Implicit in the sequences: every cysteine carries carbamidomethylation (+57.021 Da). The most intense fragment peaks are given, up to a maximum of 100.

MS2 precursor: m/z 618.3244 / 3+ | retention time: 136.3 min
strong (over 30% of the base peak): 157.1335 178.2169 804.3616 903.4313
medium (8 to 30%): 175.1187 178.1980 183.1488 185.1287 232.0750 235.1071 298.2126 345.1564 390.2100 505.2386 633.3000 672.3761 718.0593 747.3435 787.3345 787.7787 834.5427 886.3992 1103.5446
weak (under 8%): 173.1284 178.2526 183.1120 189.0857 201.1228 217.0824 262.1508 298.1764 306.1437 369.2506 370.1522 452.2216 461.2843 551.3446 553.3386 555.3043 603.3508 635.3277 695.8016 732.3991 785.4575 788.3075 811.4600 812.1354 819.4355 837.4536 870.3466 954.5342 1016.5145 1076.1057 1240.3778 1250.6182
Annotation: [(157.13, "a2"), (173.13, "int SL-CO"), (175.12, "y1"), (183.11, "int SL-H2O"), (185.13, "b2"), (201.12, "int SL"), (235.11, "int AY"), (262.15, "y2"), (298.21, "b3"), (306.14, "int AYA"), (369.25, "b4"), (390.21, "y3"), (452.22, "y8++"), (505.24, "y4"), (603.35, "b6"), (633.30, "y5"), (747.34, "y6"), (787.33, "y7-NH3"), (804.36, "y7"), (819.44, "b8-H2O"), (837.45, "b8"), (886.40, "y8-NH3"), (903.43, "y8"), (1016.51, "y9"), (1103.54, "y10"), (1250.62, "y11")]
Interpretation: ALLAYAFSLVGNQDQSR 99%
Calculated monoisotopic mass: 1851.9479 Da; Error: +1.9 ppm; Intensity explained: 61%; From protein: PZP alpha-2-macroglobulin like (LOC100430319, A0A1D5QF45); Location: 1155-1171; Protein's organism: Macaca mulatta; Order not shown by the fragments: A1-L2, Y5-A6

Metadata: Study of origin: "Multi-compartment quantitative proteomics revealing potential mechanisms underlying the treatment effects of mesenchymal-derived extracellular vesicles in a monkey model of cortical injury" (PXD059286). Sample from Macaca mulatta. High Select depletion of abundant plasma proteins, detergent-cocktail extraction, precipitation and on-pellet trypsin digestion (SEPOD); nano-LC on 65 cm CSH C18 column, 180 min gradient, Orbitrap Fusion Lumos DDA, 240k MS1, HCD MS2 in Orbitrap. The sample: material: depleted plasma; health: cortical injury of primary motor cortex; time: 14 days after injury (before second infusion). Enzyme used for proteolysis: trypsin. Run on Orbitrap Fusion Lumos, fragmented with HCD.